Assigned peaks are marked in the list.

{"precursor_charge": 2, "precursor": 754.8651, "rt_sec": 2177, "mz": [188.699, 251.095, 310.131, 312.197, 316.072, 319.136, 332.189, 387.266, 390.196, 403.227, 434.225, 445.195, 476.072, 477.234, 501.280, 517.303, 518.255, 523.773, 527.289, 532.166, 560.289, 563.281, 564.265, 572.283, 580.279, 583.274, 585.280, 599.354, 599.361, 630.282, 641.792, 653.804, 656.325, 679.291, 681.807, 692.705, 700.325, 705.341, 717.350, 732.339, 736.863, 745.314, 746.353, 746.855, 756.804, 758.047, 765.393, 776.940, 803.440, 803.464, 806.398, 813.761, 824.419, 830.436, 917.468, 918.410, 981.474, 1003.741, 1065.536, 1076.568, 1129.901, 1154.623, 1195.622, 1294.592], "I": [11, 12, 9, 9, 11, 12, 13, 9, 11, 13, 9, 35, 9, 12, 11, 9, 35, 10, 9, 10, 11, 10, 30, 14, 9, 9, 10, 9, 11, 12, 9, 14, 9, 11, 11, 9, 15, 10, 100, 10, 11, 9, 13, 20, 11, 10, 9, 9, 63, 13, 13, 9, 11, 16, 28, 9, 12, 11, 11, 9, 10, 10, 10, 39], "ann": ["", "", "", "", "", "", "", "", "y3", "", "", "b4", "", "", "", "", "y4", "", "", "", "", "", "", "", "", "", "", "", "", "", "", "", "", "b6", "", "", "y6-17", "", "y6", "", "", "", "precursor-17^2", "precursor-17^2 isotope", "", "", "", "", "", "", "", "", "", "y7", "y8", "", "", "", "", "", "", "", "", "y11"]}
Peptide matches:
  TIDDFSIAQQENK: almost certain, 99%
Modified residues: none
Theoretical neutral mass: 1507.7155 Da
Precursor error: +0.1 ppm
Bonds covered: 7 of 12
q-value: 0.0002
From protein: Membrane dipeptidase (NEF87_000274, A0ABY6HKE1)
Position in protein: 82-94
Organism: Candidatus Lokiarchaeum
Order not fixed by the main ion series: T1-I2, A8-Q9, E11-K13

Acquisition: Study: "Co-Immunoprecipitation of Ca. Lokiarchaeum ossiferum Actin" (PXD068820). In terms of species, the sample is from Candidatus Lokiarchaeum ossiferum. Proteolysis: trypsin. Source instrument: timsTOF HT.